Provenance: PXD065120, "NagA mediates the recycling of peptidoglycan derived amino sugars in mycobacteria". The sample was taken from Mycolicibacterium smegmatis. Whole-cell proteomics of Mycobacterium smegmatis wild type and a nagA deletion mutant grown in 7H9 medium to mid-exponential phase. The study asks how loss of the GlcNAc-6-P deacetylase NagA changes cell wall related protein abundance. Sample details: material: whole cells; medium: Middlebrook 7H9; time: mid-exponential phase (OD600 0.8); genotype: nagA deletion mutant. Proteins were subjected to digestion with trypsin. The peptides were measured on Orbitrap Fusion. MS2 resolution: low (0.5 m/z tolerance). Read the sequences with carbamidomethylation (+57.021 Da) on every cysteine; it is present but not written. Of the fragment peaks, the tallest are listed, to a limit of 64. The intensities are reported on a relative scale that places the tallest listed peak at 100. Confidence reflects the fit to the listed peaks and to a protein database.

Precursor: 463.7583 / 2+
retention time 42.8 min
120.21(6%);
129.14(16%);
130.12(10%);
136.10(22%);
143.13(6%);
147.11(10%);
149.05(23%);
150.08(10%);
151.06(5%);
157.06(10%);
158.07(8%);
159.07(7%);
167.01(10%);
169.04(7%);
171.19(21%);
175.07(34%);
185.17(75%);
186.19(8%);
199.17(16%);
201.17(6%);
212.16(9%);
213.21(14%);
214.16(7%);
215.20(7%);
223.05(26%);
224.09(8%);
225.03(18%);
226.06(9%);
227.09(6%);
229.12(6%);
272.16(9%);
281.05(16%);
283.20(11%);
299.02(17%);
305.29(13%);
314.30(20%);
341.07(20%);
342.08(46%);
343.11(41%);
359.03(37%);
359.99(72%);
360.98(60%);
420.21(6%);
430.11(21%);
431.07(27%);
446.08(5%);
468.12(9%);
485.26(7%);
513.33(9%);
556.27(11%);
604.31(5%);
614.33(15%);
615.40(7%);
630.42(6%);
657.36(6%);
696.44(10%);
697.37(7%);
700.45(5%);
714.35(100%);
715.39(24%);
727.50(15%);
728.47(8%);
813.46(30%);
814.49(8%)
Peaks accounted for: y6 (714.35); a2 (185.17); y1 (175.07); y7 (813.46); y6 isotope (715.39); imm Y (136.10); b2 (213.21); y4 (556.27); y6-H2O (696.44); y1-H2O (157.06); y7 isotope (814.49); y3 (485.26); y5 (657.36); imm F (120.21)
ID: IVGTAYFR
How sure: 0.99
Molecular formula: C44H67N11O11; Matched intensity: 32%; Cleavages seen: 6 of 7; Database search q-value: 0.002; Measured neutral mass: 925.502 Da; Residues whose order the peaks leave open: Y6-F7